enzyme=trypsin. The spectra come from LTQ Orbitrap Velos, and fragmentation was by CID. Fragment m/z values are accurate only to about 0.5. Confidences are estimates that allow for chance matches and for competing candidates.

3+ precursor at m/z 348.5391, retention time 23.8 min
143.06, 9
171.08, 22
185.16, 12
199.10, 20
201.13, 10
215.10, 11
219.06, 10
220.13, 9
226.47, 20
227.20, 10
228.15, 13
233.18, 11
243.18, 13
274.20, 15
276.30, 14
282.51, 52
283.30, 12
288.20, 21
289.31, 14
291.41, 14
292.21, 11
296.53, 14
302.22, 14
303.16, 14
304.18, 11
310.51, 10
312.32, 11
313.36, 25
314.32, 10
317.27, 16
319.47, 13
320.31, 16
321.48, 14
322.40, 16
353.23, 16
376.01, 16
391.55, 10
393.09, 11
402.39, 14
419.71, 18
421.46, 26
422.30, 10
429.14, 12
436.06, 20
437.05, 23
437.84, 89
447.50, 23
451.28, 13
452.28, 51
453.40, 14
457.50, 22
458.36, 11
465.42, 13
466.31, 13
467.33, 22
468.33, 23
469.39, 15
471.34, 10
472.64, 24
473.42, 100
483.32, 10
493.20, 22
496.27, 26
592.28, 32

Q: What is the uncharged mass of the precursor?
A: 1042.595 Da, calculated as (m/z − 1.00728) × 3.

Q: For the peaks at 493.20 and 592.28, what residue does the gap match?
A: The interval measures 99.08 and matches valine (V), residue mass 99.07.

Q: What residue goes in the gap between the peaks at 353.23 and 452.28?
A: Difference 99.05, in line with valine (V) (residue mass 99.07).

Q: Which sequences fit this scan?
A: NGHLAVVAPR[Label:13C(6)15N(4)]
Reliability: firm, 99%
Close rivals: none close

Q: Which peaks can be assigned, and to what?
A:
- 185.16: y1
- 353.23: y3
- 452.28: y4
- 276.30: y5++
- 465.42: y9++
- 493.20: b5
- 592.28: b6
- 453.40: y4 isotope